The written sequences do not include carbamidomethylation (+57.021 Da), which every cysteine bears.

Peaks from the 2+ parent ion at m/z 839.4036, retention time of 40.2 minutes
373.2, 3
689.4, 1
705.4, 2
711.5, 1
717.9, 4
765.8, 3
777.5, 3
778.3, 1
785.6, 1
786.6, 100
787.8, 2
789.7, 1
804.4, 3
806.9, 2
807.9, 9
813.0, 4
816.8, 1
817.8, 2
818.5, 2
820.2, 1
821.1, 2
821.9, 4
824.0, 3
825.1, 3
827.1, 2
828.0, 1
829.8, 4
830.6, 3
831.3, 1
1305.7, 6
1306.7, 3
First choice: SPFRVGVTEGCDPTR
P(correct): 60%
Precursor neutral mass: 1676.793 Da
Assigned peaks: y3 373.2; y6 705.4; b12 1305.7; b12 13C 1306.7

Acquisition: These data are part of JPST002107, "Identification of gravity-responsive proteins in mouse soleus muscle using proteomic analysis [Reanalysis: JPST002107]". Sample from Mus musculus. Enzyme: trypsin. Note that the data were acquired on LTQ Orbitrap Elite with CID fragmentation. Expect fragment mass errors of up to 0.5 m/z.